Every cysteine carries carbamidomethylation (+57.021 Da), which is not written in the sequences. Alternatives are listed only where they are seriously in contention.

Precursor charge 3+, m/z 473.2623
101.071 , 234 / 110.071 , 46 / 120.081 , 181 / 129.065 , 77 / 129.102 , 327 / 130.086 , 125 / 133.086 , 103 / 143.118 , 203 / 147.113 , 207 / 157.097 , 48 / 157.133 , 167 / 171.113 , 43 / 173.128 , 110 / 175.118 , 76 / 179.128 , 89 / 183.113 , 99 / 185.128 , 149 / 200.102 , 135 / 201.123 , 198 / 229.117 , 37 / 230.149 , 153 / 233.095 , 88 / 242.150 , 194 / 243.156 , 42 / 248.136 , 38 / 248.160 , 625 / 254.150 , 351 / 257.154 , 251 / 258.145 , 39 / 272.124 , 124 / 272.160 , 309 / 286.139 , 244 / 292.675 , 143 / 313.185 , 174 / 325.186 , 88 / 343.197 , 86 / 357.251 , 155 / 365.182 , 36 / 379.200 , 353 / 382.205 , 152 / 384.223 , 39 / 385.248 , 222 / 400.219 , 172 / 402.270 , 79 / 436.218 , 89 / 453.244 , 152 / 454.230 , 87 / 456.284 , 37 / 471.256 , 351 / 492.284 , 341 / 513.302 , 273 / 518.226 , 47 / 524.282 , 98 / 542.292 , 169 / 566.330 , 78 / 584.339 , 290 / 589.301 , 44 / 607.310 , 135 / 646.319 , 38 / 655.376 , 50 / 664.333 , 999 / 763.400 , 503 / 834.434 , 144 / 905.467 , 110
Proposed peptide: ISAIQAAVGDLMTK
Match probability: 99%
Monoisotopic mass: 1416.7647 Da; Precursor error: +0.3 ppm; Matched intensity: 79%; Bonds covered: 12 of 13; Residues whose order the peaks leave open: I1-S2
Peak labels: y1 at 147.113; y2 at 248.160; y3 at 379.200; y4 at 492.284; y5 at 607.310; y6 at 664.333; y7 at 763.400; y7^2 at 382.205; y8 at 834.434; y9 at 905.467; y9^2 at 453.244; b2 at 201.123; b3 at 272.160; b4 at 385.248; b5 at 513.302; b6 at 584.339; b7 at 655.376; y1-H2O at 129.102; y1-NH3 at 130.086; y2-H2O at 230.149; y5-H2O at 589.301; y6-H2O at 646.319; b2-H2O at 183.113; b3-H2O at 254.150; b6-H2O at 566.330; a2 at 173.128; a4 at 357.251; internal-AV-CO at 143.118; internal-VG at 157.097; internal-AI-CO at 157.133; internal-AV at 171.113; internal-AI at 185.128; internal-QA at 200.102; internal-DL at 229.117; internal-MT at 233.095; internal-IQ at 242.150; internal-VGD at 272.124; internal-GDL at 286.139; internal-AIQ at 313.185; internal-AIQA at 384.223; internal-SAIQ at 400.219; imm. Q at 101.071

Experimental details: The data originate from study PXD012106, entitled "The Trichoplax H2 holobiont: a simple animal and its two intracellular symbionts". The sample comes from Trichoplax sp. H2. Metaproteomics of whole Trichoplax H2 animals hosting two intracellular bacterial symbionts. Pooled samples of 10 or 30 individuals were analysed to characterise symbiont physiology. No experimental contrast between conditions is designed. Conditions of this sample: material: whole animals. Digestion protease: trypsin. The instrument in this experiment was Q Exactive; ions were fragmented by HCD.